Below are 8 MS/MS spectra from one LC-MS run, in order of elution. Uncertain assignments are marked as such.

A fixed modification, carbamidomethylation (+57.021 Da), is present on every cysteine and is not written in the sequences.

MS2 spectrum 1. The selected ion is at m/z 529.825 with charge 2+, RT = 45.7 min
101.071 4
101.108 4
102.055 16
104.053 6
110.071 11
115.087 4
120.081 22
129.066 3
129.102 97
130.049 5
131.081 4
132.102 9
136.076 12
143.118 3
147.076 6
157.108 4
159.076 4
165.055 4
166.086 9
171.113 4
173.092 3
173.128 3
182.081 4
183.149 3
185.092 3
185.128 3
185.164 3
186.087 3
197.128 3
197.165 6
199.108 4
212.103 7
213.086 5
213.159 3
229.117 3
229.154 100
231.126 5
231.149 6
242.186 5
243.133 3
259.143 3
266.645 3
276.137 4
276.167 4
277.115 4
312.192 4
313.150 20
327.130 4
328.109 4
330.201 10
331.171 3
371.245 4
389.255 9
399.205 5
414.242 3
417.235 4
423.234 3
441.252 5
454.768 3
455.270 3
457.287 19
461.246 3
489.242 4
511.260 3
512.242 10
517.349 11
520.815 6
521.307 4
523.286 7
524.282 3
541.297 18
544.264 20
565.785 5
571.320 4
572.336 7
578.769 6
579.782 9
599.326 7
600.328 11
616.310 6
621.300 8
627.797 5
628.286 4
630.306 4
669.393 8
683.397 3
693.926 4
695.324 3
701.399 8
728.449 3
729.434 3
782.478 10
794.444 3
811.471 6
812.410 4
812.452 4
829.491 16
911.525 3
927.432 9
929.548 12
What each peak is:
- y1+ +L, 132.102
- y2+ +P, 229.154
- y3+ +T, 330.201
- y5+ +PN, 541.297
- y6+ +K, 669.393
- y7+ +L, 782.478
- y8+ +F, 929.548
- b2+ +KF, 276.167
- b3+ +L, 389.255
- b4+ +K, 517.349
- b6+ +PN, 728.449
- b7+ +T, 829.491
- y3-H2O+, 312.192
- y5-H2O+, 523.286
- y8-H2O+, 911.525
- b2-NH3+, 259.143
- b3-H2O+, 371.245
- b8-H2O++, 454.768
- a1+, 101.108
- precursor-NH3++, 520.815
- int PNT, 313.150
- imm. F, 120.081
- b8-H2O++ iso1, 455.270
Top candidate: KFLKPNTPL selected as M+1 (prob. 99%)
Modifications: none | Elemental formula: C51H84N12O12 | Calculated monoisotopic mass: 1056.6332 Da | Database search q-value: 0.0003 | Protein: ELMO domain-containing protein 1 (ELMOD1, Q8N336) | Neutral mass: 1057.635 Da (M+1 peak) | Stretches of unproven order: P5-N6

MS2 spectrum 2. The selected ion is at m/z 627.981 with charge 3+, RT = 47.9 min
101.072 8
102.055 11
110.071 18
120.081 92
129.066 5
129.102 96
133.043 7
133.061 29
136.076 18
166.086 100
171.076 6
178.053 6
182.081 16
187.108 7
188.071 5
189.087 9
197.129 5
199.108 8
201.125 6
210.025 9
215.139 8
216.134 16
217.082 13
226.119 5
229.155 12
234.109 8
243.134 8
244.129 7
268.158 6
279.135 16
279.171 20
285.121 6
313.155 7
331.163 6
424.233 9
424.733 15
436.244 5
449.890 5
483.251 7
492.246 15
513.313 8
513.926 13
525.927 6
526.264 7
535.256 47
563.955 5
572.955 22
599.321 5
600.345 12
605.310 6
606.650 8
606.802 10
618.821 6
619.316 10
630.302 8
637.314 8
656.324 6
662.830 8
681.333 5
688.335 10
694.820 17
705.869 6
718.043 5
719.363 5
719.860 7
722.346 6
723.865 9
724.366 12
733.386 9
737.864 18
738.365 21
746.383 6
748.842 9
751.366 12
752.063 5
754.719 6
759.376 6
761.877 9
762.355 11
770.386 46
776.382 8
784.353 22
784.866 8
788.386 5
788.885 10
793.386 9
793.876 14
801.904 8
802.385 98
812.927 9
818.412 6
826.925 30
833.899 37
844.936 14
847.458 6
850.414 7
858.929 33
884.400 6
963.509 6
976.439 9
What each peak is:
- y1+ +F, 166.086
- y2+ +L, 279.171
- y7+, 963.509
- y12++, 776.382
- y13++ +D, 833.899
- b2+ +SK, 216.134
- b3+ +D, 331.163
- b10++, 606.802
- b11++ +Y, 688.335
- b12++ +V, 737.864
- b13++ +E, 802.385
- b14++ +L, 858.929
- y13-CH4SO++, 801.904
- b2-NH3+, 199.108
- b3-H2O+, 313.155
- b13-H2O++, 793.386
- b13-NH3++, 793.876
- b14-NH3++, 850.414
- precursor-CH4SO+++, 606.650
- imm. Q, 101.072
- imm. E, 102.055
- imm. H, 110.071
- imm. F, 120.081
- imm. Y, 136.076
- b12++ iso1, 738.365
Top candidate: SKDKANM[Oxidation]QHRYVELF (prob. 99%)
Modifications: oxidation on M7 | Elemental formula: C82H128N24O25S | Calculated monoisotopic mass: 1880.9203 Da | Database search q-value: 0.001 | Protein: Heterogeneous nuclear ribonucleoprotein H (HNRNPH1, P31943) | Neutral mass: 1880.921 Da | Stretches of unproven order: S1-K2, K4-Q8, H9-R10

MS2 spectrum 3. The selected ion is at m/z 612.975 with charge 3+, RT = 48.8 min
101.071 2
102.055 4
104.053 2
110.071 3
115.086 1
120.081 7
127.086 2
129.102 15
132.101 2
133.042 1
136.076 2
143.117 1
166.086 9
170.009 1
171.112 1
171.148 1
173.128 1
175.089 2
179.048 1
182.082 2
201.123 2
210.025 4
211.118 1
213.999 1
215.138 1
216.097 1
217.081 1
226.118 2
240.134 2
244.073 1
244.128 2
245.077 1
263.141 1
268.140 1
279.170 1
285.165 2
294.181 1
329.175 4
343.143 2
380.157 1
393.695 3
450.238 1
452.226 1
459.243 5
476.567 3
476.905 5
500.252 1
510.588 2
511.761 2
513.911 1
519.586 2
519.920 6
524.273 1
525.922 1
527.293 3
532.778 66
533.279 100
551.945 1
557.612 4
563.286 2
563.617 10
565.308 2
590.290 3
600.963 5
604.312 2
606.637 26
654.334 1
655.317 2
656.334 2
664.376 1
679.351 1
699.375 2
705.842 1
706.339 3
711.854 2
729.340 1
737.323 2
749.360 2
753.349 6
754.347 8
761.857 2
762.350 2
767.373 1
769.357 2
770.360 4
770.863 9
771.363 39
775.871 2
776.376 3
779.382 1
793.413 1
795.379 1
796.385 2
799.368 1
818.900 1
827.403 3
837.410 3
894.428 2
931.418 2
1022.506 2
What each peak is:
- y1+ +F, 166.086
- y2+ +I, 279.170
- y7+, 837.410
- y9++ +AR, 532.778
- y10++ +D, 590.290
- y13++ +ELE, 775.871
- b2+ +QR, 285.165
- b4+ +EL, 527.293
- b5+ +E, 656.334
- b6+ +D, 771.363
- b2-NH3+, 268.140
- b6-H2O+, 753.349
- b12-NH3++, 705.842
- b13-NH3++, 770.360
- a1+, 101.071
- int ED-CO, 217.081
- int ED, 245.077
- imm. E, 102.055
- imm. F, 120.081
- y9++ iso1, 533.279
- b12-NH3++ iso1, 706.339
- b6-H2O+ iso1, 754.347
- b13-NH3++ iso1, 770.863
- y13++ iso1, 776.376
Top candidate: QRELEDARASRDEIF selected as M+2 (prob. 99%)
Modifications: none | Elemental formula: C76H123N25O28 | Calculated monoisotopic mass: 1833.8969 Da | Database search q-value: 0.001 | Protein: Myosin-11 (MYH11, P35749) | Neutral mass: 1835.903 Da (M+2 peak) | Stretches of unproven order: Q1-R2, E3-L4, A7-R8, A9-E13

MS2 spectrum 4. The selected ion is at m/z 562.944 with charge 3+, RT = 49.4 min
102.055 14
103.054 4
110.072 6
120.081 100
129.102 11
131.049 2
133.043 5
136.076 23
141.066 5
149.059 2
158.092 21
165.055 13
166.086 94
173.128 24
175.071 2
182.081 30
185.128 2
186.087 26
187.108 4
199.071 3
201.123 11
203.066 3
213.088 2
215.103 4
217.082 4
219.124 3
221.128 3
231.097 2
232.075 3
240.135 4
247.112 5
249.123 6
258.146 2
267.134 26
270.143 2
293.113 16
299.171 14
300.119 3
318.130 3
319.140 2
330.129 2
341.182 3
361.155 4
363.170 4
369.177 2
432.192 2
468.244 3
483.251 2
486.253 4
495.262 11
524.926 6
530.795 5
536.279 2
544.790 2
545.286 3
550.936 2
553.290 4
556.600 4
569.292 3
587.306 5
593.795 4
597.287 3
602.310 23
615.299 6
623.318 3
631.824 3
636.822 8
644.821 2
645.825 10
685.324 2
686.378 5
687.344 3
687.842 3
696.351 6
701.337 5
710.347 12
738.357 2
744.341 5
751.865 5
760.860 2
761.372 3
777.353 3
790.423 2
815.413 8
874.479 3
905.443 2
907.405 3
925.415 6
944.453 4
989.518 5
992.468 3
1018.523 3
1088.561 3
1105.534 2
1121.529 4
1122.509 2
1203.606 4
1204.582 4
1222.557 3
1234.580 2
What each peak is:
- y1+ +F, 166.086
- y2+ +T, 267.134
- b2+ +NA, 186.087
- b3+ +I, 299.171
- b8+, 989.518
- b8++, 495.262
- b9++ +V, 544.790
- b10+ +D, 1203.606
- b10++, 602.310
- b11++ +S, 645.825
- b12++ +E, 710.347
- y2-H2O+, 249.123
- y11-H2O++, 685.324
- b8-H2O++, 486.253
- b9-NH3++, 536.279
- b10-NH3++, 593.795
- b11-H2O++, 636.822
- b12-H2O++, 701.337
- b13-H2O++, 751.865
- a2+, 158.092
- precursor-H2O+++, 556.600
- int DS-CO, 175.071
- int AI, 185.128
- int DV-CO, 187.108
- int SE-H2O, 199.071
- int DS, 203.066
- int ET-H2O, 213.088
- int DV, 215.103
- int SE, 217.082
- int ET, 231.097
- int SET-H2O, 300.119
- int SET, 318.130
- int DVD, 330.129
- imm. E, 102.055
- imm. F, 120.081
- imm. Y, 136.076
Top candidate: NAIKRYQDVDSETF selected as M+1 (prob. 99%)
Modifications: none | Elemental formula: C73H112N20O26 | Calculated monoisotopic mass: 1684.8057 Da | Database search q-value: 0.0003 | Protein: Threonine synthase-like 1 (THNSL1, Q8IYQ7) | Neutral mass: 1685.810 Da (M+1 peak) | Stretches of unproven order: N1-A2, K4-D8

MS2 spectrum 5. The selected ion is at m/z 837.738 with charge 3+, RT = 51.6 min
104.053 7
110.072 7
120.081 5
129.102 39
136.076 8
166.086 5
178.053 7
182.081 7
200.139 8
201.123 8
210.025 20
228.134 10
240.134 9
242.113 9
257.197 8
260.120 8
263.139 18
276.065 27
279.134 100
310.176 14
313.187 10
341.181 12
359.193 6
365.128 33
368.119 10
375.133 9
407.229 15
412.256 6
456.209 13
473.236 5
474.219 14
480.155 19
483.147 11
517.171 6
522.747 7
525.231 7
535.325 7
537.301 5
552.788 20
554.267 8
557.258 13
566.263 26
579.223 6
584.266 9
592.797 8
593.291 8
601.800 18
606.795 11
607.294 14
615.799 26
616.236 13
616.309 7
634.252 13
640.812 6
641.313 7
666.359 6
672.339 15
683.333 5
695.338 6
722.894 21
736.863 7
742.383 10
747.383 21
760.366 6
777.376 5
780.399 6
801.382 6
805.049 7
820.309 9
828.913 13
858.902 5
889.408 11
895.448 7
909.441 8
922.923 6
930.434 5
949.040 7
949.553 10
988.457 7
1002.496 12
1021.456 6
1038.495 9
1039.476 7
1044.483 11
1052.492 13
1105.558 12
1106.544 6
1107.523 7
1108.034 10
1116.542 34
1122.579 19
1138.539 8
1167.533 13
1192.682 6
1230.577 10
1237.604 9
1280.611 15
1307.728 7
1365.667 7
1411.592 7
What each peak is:
- y1+ +Y, 182.081
- y2+ +P, 279.134
- y3+ +K, 407.229
- y4+ +K, 535.325
- y5+ +M, 666.359
- y7+ +NE, 909.441
- y8+ +E, 1038.495
- y9+ +E, 1167.533
- y9++, 584.266
- y10+ +I, 1280.611
- y10++, 640.812
- b6+, 742.383
- b8+ +MG, 930.434
- b9+ +N, 1044.483
- b9++, 522.747
- b10++ +S, 566.263
- b11+ +V, 1230.577
- b11++, 615.799
- b12++ +I, 672.339
- b13++ +E, 736.863
- b14++ +E, 801.382
- b16++ +NE, 922.923
- b17++ +M, 988.457
- b18++ +K, 1052.492
- b19++ +K, 1116.542
- y8-NH3+, 1021.456
- b10-H2O++, 557.258
- b11-H2O++, 606.795
- b11-NH3++, 607.294
- b19-H2O++, 1107.523
- b19-NH3++, 1108.034
- int NEM, 375.133
- imm. M, 104.053
- imm. Y, 136.076
- y10++ iso1, 641.313
Top candidate: KNRDVEMGNSVIEENEMKKPY selected as M+1 (prob. 99%)
Modifications: none | Elemental formula: C105H172N30O37S2 | Calculated monoisotopic mass: 2509.1941 Da | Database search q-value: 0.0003 | Protein: Excitatory amino acid transporter 1 (SLC1A3, P43003) | Neutral mass: 2510.192 Da (M+1 peak) | Stretches of unproven order: K1-E6, M7-G8, N15-E16

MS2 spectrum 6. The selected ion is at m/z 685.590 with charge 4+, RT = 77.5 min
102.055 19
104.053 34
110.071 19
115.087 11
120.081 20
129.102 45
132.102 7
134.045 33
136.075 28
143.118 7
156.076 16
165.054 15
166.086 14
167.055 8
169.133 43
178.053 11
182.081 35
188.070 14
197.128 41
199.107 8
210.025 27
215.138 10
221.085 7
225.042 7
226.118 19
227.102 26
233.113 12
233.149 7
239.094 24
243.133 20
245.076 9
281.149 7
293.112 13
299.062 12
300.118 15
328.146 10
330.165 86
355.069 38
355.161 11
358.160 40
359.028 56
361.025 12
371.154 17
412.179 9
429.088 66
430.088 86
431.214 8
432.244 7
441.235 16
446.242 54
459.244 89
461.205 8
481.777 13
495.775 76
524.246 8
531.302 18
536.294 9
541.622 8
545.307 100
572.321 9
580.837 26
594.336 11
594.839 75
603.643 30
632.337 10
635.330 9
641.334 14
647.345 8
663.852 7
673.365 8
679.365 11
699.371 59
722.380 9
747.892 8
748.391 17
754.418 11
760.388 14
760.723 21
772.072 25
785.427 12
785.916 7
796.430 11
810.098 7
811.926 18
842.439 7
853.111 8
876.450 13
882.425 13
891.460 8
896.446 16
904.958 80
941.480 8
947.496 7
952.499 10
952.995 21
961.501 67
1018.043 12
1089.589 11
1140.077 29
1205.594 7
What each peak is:
- y1+ +D, 134.045
- y2+ +V, 233.113
- y3+ +P, 330.165
- y4+ +M, 461.205
- b12++, 663.852
- b13++ +A, 699.371
- b14++ +P, 747.892
- b15++ +Q, 811.926
- b15+++, 541.622
- b16++ +E, 876.450
- b17++ +G, 904.958
- b17+++, 603.643
- b18++ +I, 961.501
- b18+++, 641.334
- b19++ +L, 1018.043
- b21++ +ED, 1140.077
- b21+++, 760.388
- b22++ +M, 1205.594
- b17-NH3++, 896.446
- b18-H2O++, 952.499
- b18-NH3++, 952.995
- int GAP, 226.118
- int PQE, 355.161
- int LED, 358.160
- int PQEG, 412.179
- imm. E, 102.055
- imm. M, 104.053
- b21+++ iso1, 760.723
Top candidate: VKKDQLGKNEEGAPQEGILEDMPVD (prob. 99%)
Modifications: none | Elemental formula: C116H191N31O43S | Calculated monoisotopic mass: 2738.3433 Da | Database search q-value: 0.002 | Protein: Alpha-synuclein (SNCA, P37840) | Neutral mass: 2738.331 Da | Stretches of unproven order: V1-G12, E20-D21

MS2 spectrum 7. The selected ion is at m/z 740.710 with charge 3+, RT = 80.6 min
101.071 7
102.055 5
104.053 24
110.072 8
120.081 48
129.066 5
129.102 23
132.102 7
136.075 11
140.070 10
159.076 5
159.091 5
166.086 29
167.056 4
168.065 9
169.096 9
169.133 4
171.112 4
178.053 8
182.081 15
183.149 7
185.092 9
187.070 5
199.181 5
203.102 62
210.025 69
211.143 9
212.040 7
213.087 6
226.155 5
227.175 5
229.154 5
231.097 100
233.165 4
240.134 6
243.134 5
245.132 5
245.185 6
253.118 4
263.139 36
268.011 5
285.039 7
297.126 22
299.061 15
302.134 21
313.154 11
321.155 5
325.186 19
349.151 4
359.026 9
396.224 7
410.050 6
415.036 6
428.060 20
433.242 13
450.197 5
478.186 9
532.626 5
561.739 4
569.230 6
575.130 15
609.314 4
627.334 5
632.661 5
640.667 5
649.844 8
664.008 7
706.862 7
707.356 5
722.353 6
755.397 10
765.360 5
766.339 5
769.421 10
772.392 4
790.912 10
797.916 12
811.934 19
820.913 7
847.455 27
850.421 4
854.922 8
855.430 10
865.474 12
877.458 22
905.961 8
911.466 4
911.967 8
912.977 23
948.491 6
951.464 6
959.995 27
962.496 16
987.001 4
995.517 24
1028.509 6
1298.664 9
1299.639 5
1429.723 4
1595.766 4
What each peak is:
- y1+ +F, 166.086
- y2+ +M, 297.126
- y13++, 797.916
- y14++ +N, 854.922
- y15++ +L, 911.466
- y16++ +P, 959.995
- y17++ +A, 995.517
- y17+++, 664.008
- b2+ +TE, 231.097
- b3+ +A, 302.134
- b14++, 790.912
- b16++ +TQ[Deamidated], 905.961
- b17++ +I, 962.496
- y17-NH3++, 987.001
- b2-H2O+, 213.087
- a2+, 203.102
- int PLN, 325.186
- int APLN, 396.224
- imm. E, 102.055
- imm. M, 104.053
- imm. F, 120.081
- y14++ iso1, 855.430
- y15++ iso1, 911.967
Top candidate: TEAPLNPKANREKMTQ[Deamidated]IMF (prob. 70%); alternatively TEAPLNPKAN[Deamidated]REKMTQIMF (prob. 20%)
Positional isomers that this scan does not fully resolve.
Neutral mass: 2219.108 Da

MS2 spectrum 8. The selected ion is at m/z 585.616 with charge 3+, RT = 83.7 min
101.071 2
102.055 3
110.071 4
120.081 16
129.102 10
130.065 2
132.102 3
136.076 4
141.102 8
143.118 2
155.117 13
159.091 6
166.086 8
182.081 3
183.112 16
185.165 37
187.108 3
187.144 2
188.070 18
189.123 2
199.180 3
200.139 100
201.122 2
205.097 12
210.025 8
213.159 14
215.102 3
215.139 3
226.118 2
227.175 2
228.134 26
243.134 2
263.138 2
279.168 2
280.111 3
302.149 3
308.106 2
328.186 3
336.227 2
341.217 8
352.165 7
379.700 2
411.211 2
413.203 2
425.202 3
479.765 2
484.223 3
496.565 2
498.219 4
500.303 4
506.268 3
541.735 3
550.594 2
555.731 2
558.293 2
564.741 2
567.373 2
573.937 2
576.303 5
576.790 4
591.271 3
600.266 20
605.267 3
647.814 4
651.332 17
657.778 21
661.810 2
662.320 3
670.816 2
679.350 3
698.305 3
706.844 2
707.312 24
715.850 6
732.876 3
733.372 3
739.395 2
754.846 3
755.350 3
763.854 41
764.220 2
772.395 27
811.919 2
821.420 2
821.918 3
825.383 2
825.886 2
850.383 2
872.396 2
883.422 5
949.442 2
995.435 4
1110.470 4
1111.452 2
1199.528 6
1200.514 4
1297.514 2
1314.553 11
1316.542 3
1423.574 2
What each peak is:
- y1+ +W, 205.097
- y2+ +F, 352.165
- y6+, 883.422
- y10+, 1199.528
- y10++, 600.266
- y11+ +D, 1314.553
- y11++, 657.778
- y12++ +V, 707.312
- y13++ +L, 763.854
- b2+ +NI, 228.134
- b3+ +L, 341.217
- y11-NH3+, 1297.514
- y12-H2O++, 698.305
- y13-H2O++, 754.846
- a2+, 200.139
- int LV-CO, 185.165
- int VD-CO, 187.108
- int IL-CO, 199.180
- int LV, 213.159
- int VD, 215.102
- int IL, 227.175
- int CF-CO, 280.111
- int CF, 308.106
- int LVD, 328.186
- imm. F, 120.081
- imm. W, 159.091
- y13-H2O++ iso1, 755.350
Top candidate: NILVDGGSDRKSCFW selected as M+1 (prob. 99%)
Modifications: only the fixed ones | Elemental formula: C76H116N22O24S | Calculated monoisotopic mass: 1752.8254 Da | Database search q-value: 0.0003 | Protein: Microtubule-associated protein 1A (MAP1A, P78559) | Neutral mass: 1753.826 Da (M+1 peak) | Stretches of unproven order: N1-I2, G6-D9, R10-C13

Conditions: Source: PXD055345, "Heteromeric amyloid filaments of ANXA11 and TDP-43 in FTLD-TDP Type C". Derived from Homo sapiens. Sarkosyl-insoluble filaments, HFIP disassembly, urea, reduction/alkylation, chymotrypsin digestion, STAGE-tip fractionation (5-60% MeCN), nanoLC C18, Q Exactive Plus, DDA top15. Conditions of this sample: material: prefrontal cortex, sarkosyl-insoluble filament extract; clinical group: FTLD-TDP type C; extract: sarkosyl-insoluble, chymotrypsin digest; fraction: 1. enzyme=chymotrypsin. Fragmentation by HCD; spectra measured on Q Exactive Plus.